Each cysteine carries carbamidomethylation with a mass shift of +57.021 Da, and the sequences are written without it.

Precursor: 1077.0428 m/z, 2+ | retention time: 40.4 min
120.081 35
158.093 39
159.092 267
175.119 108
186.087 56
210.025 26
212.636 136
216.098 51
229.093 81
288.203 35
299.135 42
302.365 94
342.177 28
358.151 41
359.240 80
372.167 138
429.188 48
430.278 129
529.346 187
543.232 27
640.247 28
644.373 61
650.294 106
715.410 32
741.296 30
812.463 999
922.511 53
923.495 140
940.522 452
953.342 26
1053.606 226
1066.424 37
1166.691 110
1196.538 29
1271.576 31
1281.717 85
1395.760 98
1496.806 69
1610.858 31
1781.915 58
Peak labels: [(175.12, "y1"), (288.20, "y2"), (359.24, "y3"), (430.28, "y4"), (529.35, "y5"), (644.37, "y6"), (715.41, "y7"), (812.46, "y8"), (940.52, "y9"), (1053.61, "y10"), (1166.69, "y11"), (1281.72, "y12"), (1395.76, "y13"), (1496.81, "y14"), (1610.86, "y15"), (1781.92, "y17"), (186.09, "b2"), (372.17, "b3"), (429.19, "b4"), (543.23, "b5"), (922.51, "y9-H2O"), (923.50, "y9-NH3"), (640.25, "b6-NH3"), (741.30, "b7-NH3"), (1196.54, "b11-NH3"), (158.09, "a2"), (216.10, "internal NT"), (229.09, "internal NN"), (358.15, "internal WGN"), (159.09, "imm(W)")]
Interpretation: NAWGNNTNDLIQPADVAALR
Reliability: 99%
Next best: nothing close
Molecular formula: C92H145N29O31
Monoisotopic mass: 2152.0661 Da
Mass error: +2.3 ppm
Matched intensity: 87%
Backbone bonds with an ion: 18 of 19
Precursor neutral mass: 2152.071 Da

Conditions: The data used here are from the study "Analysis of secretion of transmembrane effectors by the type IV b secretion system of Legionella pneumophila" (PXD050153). Material from Legionella pneumophila was analysed. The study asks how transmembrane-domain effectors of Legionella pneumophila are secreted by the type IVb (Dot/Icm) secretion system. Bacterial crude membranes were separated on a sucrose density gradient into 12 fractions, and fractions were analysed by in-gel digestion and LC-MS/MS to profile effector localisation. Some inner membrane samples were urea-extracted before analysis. enzyme=trypsin. Acquisition: HCD on Q Exactive.